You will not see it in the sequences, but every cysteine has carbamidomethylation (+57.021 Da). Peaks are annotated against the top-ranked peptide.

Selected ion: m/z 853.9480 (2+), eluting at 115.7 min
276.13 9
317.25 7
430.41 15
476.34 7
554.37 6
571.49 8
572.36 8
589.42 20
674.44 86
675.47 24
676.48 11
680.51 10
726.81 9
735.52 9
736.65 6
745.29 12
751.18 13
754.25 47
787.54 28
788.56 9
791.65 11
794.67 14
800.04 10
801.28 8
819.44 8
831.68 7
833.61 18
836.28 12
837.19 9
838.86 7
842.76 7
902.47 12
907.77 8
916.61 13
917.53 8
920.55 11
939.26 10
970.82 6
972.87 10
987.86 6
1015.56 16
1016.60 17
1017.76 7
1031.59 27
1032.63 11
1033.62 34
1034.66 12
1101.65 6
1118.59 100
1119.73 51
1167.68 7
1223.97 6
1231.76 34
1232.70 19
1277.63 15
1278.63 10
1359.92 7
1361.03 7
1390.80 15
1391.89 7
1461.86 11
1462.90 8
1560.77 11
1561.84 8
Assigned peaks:
- y3, 317.25
- y4, 430.41
- b4, 476.34
- b5-H2O, 571.49
- b5, 589.42
- y6, 674.44
- y6+i, 675.47
- b6, 676.48
- y12^2, 680.51
- y13^2, 754.25
- y7, 787.54
- y7+i, 788.56
- b8-H2O, 902.47
- y8, 916.61
- y8+i, 917.53
- b8, 920.55
- b9-H2O, 1015.56
- b9-NH3, 1016.60
- b9-NH3+i, 1017.76
- y9, 1031.59
- y9+i, 1032.63
- b9, 1033.62
- b9+i, 1034.66
- y10-NH3, 1101.65
- y10, 1118.59
- y10+i, 1119.73
- y11, 1231.76
- y11+i, 1232.70
- b11, 1277.63
- b11+i, 1278.63
- y12, 1359.92
- b12, 1390.80
- b12+i, 1391.89
- b13, 1461.86
- b13+i, 1462.90
- b14, 1560.77
- b14+i, 1561.84
Best candidate: SIFQISDEIN[Deamidated]ELAVK
Confidence: 95%
Modified residues: deamidation on N10
Formula: C76H123N17O27
Calculated mass: 1705.8774 Da
Precursor error: +2.4 ppm
Explained intensity: 75%

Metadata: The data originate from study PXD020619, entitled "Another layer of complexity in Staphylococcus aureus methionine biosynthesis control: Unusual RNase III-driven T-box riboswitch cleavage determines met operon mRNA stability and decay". This one is from Staphylococcus aureus subsp. aureus str. Newman. Sample details: strain: Newman; material: cells; medium: chemically defined medium without methionine; treatment: methionine addition after methionine deprivation; dose: 10 mM methionine; time: 240 min after methionine addition; method: Orbitrap Elite, label-free. Digestion enzyme: trypsin. For these spectra the fragmentation method was CID. Expect fragment mass errors of up to 0.5 m/z.